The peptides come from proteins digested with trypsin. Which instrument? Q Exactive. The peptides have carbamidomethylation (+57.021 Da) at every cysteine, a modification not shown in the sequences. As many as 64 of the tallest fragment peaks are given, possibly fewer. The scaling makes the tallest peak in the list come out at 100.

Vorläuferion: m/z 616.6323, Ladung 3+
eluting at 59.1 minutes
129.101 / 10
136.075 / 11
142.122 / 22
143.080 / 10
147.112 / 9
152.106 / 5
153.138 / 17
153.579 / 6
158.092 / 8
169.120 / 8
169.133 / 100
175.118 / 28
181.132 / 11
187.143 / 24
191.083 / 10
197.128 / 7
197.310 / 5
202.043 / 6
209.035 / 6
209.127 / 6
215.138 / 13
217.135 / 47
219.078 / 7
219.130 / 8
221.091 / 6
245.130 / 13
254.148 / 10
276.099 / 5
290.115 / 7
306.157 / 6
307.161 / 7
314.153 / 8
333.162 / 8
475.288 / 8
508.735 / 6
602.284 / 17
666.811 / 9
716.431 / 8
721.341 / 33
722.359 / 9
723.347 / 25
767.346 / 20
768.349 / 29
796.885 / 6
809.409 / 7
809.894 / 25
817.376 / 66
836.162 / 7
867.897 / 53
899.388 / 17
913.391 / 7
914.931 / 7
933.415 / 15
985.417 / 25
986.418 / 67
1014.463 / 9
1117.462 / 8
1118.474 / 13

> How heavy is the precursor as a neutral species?
1846.875 Da, where the mass equals 3 times (m/z − 1.00728).

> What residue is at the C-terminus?
It is arginine (R).

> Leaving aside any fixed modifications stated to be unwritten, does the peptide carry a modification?
Negative.

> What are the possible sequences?
  ITGMIENRPDWCLSR: very strong, 99%

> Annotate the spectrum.
y_1+ +R (175.118); y_5+ (721.341); y_7+ +PD (933.415); y_9++ +NR (602.284); y_10++ +E (666.811); y_11++ +I (723.347); y_13++ +GM (817.376); y_14++ +T (867.897); b_2+ +IT (215.138); y_1-NH3+ (158.092); b_2-H2O+ (197.128); b_3-H2O+ (254.148); a_2+ (187.143); int(TGM) (290.115)

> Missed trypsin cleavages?
No missed sites.

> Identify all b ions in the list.
b2.